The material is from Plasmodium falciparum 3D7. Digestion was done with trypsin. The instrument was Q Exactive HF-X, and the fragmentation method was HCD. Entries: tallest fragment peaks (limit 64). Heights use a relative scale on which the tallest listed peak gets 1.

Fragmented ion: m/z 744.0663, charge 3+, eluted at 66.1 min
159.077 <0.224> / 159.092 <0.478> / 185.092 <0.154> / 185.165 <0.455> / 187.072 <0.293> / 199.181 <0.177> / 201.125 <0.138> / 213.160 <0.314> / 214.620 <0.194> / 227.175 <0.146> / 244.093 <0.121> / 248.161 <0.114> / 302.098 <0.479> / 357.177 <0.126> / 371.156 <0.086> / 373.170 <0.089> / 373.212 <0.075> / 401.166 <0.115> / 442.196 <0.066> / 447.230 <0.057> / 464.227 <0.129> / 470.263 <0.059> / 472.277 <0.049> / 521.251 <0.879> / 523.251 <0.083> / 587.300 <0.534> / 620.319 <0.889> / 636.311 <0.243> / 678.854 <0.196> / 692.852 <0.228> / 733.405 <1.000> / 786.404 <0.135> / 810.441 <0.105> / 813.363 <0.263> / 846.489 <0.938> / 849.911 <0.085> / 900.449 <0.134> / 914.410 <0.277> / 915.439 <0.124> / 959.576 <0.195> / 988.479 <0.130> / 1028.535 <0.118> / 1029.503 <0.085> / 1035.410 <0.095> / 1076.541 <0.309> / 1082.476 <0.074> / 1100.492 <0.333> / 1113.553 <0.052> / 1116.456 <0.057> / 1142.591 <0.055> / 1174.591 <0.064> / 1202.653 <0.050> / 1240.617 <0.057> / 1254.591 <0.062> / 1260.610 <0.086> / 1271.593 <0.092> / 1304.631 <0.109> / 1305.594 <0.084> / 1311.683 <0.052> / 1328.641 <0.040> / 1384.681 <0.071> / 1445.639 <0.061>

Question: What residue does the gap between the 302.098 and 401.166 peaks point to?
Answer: Gap of 99.068 observed, consistent with residue mass 99.068 for valine (V).

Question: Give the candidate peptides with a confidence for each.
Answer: DADVKKEEINEIILVGGMTR
Confidence: 99%

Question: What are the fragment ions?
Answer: 159.077 a(2) | 185.165 internal LV-CO | 187.072 b(2) | 199.181 internal II-CO | 213.160 internal LV | 227.175 internal II | 244.093 internal NE | 302.098 b(3) | 357.177 internal EIN | 373.170 a(4) | 401.166 b(4) | 464.227 y(4) | 470.263 internal INEI | 521.251 y(5) | 620.319 y(6) | 636.311 b(11) 2+ | 692.852 b(12) 2+ | 733.405 y(7) | 786.404 b(7) | 846.489 y(8) | 915.439 b(8) | 959.576 y(9) | 1028.535 b(9) | 1142.591 b(10) | 1202.653 y(11) | 1254.591 b(11)-NH3 | 1271.593 b(11) | 1384.681 b(12)

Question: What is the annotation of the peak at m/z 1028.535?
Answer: m/z 1028.535 is due to b(9), that is, the first 9 residues (DADVKKEEI), charge 1+.